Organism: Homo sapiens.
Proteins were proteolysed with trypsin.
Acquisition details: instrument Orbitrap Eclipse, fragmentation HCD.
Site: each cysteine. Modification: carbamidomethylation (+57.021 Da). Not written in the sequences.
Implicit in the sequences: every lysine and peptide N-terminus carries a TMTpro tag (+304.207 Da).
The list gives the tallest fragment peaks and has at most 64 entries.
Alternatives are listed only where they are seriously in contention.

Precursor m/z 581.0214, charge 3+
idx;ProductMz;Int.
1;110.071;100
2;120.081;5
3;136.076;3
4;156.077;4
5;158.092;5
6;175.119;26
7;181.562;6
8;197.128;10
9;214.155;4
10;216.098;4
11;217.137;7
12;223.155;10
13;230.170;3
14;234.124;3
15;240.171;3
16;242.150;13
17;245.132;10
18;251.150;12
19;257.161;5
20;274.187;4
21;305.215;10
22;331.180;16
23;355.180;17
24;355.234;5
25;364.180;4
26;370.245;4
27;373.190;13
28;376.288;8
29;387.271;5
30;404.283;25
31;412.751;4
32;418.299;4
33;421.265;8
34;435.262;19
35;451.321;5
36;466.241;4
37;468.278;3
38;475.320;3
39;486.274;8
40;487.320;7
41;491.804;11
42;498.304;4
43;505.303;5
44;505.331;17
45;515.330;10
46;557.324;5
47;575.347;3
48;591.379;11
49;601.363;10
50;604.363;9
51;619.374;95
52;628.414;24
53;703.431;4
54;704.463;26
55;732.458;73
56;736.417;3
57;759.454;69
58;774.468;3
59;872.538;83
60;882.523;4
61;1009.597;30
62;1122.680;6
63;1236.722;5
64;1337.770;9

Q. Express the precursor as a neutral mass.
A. With 1.00728 as the proton mass, (m/z − 1.00728) × 3 = 1740.042 Da.

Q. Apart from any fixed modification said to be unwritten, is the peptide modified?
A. None to report.

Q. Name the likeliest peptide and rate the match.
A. VTNLHLMLQLVR 99%

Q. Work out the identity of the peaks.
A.
175.119: y(1)
274.187: y(2)
387.271: y(3)
515.330: y(4)
628.414: y(5)
759.454: y(6)
872.538: y(7)
1009.597: y(8)
505.303: y(8)++
1122.680: y(9)
1236.722: y(10)
1337.770: y(11)
404.283: b(1)
505.331: b(2)
619.374: b(3)
732.458: b(4)
435.262: b(5)++
491.804: b(6)++
557.324: b(7)++
158.092: y(1)-NH3
257.161: y(2)-NH3
370.245: y(3)-NH3
498.304: y(4)-NH3
487.320: b(2)-H2O
601.363: b(3)-H2O
376.288: a(1)
591.379: a(3)
704.463: a(4)
575.347: prec-NH3+++
214.155: LQ-CO internal
216.098: TN internal
217.137: LM-CO internal
223.155: LH-CO internal
242.150: LQ internal
245.132: LM internal
251.150: LH internal
355.234: LQL internal
373.190: MLQ internal
466.241: TNLH internal
486.274: LMLQ internal
110.071: imm(H)
305.215: whole tag

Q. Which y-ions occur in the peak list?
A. y1, y2, y3, y4, y5, y6, y7, y8, y9, y10 and y11.

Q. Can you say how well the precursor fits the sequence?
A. Expected m/z 581.0208; deviation +1.1 ppm.